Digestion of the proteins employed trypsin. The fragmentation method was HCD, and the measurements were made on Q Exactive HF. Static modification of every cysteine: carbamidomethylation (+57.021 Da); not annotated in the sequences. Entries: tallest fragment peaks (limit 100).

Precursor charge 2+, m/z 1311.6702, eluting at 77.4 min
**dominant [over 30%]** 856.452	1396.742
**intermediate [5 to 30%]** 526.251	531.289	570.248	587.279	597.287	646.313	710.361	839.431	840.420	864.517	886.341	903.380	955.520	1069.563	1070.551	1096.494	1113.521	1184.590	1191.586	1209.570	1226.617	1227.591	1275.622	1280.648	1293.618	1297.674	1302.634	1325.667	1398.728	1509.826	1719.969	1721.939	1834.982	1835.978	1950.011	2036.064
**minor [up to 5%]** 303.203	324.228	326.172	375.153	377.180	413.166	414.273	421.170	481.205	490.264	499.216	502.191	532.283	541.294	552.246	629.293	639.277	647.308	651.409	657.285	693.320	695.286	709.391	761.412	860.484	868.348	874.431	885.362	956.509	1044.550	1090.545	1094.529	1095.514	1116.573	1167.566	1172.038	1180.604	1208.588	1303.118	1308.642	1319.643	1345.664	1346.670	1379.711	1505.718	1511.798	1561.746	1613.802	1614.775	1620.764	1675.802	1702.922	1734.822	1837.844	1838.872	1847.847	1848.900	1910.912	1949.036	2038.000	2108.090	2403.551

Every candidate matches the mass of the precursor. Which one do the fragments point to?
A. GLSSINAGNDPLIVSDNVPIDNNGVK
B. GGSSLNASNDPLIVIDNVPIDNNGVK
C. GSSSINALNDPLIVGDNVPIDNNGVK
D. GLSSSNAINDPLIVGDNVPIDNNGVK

GGSSLNASNDPLIVIDNVPIDNNGVK, choice B. b and y ions matched to peaks: 8 for A, 19 for B, 7 for C and 8 for D.

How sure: confident
Fragment annotation: y3 303.20; int. PLI 324.23; int. DPL 326.17; b6-NH3 499.22; y5 531.29; b7-NH3 570.25; b7 587.28; y6-NH3 629.29; y6 646.31; int. PLIVID 651.41; b8-NH3 657.29; y8-NH3 839.43; y8 856.45; y16²⁺ 860.48; b10-H2O 885.36; b10 903.38; y9 955.52; y10 1069.56; b12-H2O 1095.51; b12-NH3 1096.49; b12 1113.52; y11-NH3 1167.57; y11 1184.59; b13-H2O 1208.59; b13-NH3 1209.57; y12-NH3 1280.65; y12 1297.67; b14-NH3 1308.64; b14 1325.67; y13-NH3 1379.71; y13 1396.74; y14 1509.83; y16-NH3 1702.92; y16 1719.97; y17 1834.98; y17 13C 1835.98; y18 1949.04; y19 2036.06